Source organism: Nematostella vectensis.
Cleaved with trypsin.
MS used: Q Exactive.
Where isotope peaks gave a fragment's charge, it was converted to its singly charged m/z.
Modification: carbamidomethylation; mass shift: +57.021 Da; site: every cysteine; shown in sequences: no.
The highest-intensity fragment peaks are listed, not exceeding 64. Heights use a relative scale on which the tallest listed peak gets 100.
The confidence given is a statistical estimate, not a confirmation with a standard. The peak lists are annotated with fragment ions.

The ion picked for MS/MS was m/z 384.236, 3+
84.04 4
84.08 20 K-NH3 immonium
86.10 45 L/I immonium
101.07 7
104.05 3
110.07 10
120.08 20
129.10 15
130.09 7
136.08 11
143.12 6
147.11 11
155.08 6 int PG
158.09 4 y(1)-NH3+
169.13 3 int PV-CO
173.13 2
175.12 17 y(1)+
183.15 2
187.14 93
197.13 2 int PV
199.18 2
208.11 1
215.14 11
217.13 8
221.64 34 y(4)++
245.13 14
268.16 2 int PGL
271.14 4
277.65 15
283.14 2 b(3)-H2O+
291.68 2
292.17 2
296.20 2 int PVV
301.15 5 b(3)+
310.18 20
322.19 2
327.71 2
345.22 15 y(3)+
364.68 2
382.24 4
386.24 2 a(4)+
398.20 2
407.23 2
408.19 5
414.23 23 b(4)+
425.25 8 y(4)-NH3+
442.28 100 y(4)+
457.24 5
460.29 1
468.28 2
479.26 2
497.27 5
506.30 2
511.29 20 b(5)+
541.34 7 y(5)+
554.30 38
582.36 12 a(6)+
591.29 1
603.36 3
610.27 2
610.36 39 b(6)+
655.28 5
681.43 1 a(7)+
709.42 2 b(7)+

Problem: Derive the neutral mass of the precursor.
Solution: M = (m/z − 1.00728) × 3 = 1149.686 Da.

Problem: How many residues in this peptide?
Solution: Length: 11 residues.

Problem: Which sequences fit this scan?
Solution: KGDIPVVPGLR 0.99

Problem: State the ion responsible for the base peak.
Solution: The ion y(4)+ gives the peak at m/z 442.28; it corresponds to the last 4 residues (PGLR), charge 1+.

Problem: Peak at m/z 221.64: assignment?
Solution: m/z 221.64: y(4)++, the last 4 residues (PGLR), charge 2+.

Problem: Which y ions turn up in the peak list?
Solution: y1, y3, y4 and y5.

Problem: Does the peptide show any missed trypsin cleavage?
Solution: 1 missed: after K1.